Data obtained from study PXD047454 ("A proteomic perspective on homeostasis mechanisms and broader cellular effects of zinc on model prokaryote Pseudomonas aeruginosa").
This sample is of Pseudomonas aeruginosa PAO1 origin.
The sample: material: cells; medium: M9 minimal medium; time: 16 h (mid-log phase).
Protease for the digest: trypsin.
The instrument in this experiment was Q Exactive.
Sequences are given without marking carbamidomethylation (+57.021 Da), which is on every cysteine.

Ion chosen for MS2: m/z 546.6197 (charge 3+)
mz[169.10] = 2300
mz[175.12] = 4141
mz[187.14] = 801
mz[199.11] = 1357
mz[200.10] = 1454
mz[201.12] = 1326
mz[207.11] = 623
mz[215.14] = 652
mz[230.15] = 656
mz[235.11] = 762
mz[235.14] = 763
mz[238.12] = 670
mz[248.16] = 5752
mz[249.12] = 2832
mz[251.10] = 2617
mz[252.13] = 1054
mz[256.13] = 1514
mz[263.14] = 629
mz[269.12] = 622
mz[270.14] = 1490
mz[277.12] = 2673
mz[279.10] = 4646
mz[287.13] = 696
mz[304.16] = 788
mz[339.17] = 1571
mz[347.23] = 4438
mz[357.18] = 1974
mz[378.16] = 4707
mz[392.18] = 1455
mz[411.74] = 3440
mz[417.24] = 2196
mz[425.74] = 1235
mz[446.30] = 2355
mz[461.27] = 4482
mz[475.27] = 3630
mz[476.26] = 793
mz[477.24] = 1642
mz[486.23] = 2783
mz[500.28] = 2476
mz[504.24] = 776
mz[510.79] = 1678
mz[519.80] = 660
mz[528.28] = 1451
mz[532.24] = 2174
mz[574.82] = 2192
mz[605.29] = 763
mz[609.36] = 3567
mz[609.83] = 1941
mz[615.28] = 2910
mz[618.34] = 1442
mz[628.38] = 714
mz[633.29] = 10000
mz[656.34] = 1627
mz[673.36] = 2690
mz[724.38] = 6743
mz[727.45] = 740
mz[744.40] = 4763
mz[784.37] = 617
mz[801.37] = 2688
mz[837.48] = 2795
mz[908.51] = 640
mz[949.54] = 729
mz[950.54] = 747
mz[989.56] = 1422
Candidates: {"TPASFEPAIDYVVTK": "99%"}
Modifications: none
Error: +1.5 ppm
Bond coverage: 12 of 14
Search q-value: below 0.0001
From protein: Carbamoyl phosphate synthase large chain (carB, P38100)
Residues: 344-358
Taxon: Pseudomonas aeruginosa
Neutral mass: 1636.837 Da
Annotation: 248.16 = y2 +TK, 347.23 = y3 +V, 446.30 = y4 +V, 609.36 = y5 +Y, 724.38 = y6 +D, 837.48 = y7 +I, 908.51 = y8 +A, 199.11 = b2 +TP, 270.14 = b3 +A, 357.18 = b4 +S, 504.24 = b5 +F, 633.29 = b6 +E, 801.37 = b8 +PA, 230.15 = y2-H2O, 215.14 = y4-NH3^2, 252.13 = b3-H2O, 339.17 = b4-H2O, 486.23 = b5-H2O, 615.28 = b6-H2O, 605.29 = a6, 238.12 = internal PAS-H2O, 256.13 = internal PAS, 378.16 = internal DYV, 392.18 = internal IDY, 532.24 = internal PASFE